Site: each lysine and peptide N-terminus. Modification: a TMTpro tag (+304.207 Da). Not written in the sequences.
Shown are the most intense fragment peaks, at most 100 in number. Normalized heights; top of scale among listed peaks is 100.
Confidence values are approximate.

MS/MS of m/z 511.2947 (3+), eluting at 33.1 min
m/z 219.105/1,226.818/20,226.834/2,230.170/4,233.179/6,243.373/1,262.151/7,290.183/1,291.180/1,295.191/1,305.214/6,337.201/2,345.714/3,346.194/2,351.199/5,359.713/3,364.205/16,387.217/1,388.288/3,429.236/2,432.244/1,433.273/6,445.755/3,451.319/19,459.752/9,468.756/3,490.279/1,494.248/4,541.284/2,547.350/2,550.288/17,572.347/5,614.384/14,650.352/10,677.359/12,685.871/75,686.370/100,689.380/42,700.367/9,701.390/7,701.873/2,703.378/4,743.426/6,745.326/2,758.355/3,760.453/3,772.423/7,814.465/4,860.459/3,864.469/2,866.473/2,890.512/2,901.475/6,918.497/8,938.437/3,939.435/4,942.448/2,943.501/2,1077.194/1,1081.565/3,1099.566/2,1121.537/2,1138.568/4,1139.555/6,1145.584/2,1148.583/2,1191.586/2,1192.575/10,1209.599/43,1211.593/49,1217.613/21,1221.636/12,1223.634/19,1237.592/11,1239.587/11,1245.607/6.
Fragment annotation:
451.319,y1+
614.384,y2+
743.426,y3+
814.465,y4+
943.501,y5+
433.273,b1+
295.191,b2++
359.713,b3++
918.497,b5+
459.752,b5++
1081.565,b6+
541.284,b6++
572.347,b2-NH3+
701.390,b3-NH3+
351.199,b3-NH3++
772.423,b4-NH3+
901.475,b5-NH3+
305.214,cleaved tag
Likeliest peptide: QREAEYK (very high, 99%)
Chemical formula: C55[13C]14H112N14[15N]4O20
Mass error: -1.9 ppm
Bond coverage: 6 of 6
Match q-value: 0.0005

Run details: The protein sample was treated with trypsin for digestion. The instrument used was Orbitrap Fusion Lumos.